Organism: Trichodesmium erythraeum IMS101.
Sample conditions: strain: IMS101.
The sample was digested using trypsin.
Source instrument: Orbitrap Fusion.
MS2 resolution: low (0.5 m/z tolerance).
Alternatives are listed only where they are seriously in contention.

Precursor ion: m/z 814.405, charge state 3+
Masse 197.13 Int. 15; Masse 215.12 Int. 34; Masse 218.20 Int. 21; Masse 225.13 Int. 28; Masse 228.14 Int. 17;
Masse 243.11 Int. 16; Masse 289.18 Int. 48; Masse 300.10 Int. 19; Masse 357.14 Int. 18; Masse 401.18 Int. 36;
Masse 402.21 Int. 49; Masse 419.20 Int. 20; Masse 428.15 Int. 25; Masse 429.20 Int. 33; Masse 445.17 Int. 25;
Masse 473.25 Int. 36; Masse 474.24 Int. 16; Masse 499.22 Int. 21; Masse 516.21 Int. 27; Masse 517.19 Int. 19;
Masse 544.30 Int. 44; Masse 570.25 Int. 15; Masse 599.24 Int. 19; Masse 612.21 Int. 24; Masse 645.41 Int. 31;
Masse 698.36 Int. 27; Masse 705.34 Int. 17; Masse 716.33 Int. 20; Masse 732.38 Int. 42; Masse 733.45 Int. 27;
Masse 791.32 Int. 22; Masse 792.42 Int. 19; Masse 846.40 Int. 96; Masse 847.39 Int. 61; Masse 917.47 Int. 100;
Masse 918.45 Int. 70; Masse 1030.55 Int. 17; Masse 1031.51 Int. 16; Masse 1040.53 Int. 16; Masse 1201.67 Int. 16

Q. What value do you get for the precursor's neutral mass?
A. 2440.193 Da, which is the difference m/z − 1.00728 multiplied by 3.

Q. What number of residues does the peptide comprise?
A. Peptide length = 25 residues.

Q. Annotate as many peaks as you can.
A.
  218.20 y2
  289.18 y3
  402.21 y4
  473.25 y5
  544.30 y6
  645.41 y7
  732.38 y8
  846.40 y9
  917.47 y10
  1030.55 y11
  1201.67 y13
  243.11 b2
  300.10 b3
  570.25 b11^2
  225.13 b2-H2O
  429.20 b4-H2O
  516.21 b5-H2O
  716.33 b7-H2O
  215.12 a2
  419.20 a4
  612.21 b12-H2O^2 or b12-NH3^2
  474.24 y5 isotope
  847.39 y9 isotope
  918.45 y10 isotope

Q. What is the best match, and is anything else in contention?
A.
1) ELGFSTVSC[Carbamidomethyl]ASTGNLANSTAAIAAK	0.99

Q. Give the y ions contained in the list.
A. y2, y3, y4, y5, y6, y7, y8, y9, y10, y11 and y13.